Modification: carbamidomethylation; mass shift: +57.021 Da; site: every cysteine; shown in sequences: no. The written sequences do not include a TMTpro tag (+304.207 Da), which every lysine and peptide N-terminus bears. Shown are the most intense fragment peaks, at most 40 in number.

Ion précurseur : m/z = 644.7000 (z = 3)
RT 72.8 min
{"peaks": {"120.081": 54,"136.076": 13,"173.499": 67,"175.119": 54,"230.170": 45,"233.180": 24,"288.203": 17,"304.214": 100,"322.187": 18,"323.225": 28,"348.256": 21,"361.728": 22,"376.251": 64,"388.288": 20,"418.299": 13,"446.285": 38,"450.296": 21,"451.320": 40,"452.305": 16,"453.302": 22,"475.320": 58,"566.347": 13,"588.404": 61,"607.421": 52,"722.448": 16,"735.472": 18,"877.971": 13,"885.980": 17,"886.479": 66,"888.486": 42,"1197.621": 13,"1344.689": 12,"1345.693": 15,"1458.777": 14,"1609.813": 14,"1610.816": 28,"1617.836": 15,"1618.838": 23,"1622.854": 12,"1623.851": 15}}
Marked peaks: 175.119 [y1 +R], 607.421 [y2 +K], 304.214 [y2++], 722.448 [y3 +D], 361.728 [y3++], 1197.621 [y7], 1344.689 [y8 +F], 376.251 [b1 +A], 475.320 [b2 +V], 588.404 [b3 +L], 735.472 [b4 +F], 348.256 [a1], 120.081 [imm. F], 1345.693 [y8 M+1]
Proposed peptide: AVLFCLSDDKR
Certainty: confident, 99%
Modifications: only the fixed ones | Error: -0.7 ppm | Cleavages seen: 7 of 10 | From protein: Cofilin 2, muscle (Predicted), isoform CRA_b (Cfl2, A6HBL2) | Protein positions: 35-45 | Measured neutral mass: 1931.078 Da | Stretches of unproven order: C5-D8

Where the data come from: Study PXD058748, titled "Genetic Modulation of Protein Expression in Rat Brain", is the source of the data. The sample is from Rattus norvegicus. Enzymatic digestion was performed using trypsin. MS2 spectra: HCD, acquired on Orbitrap Fusion.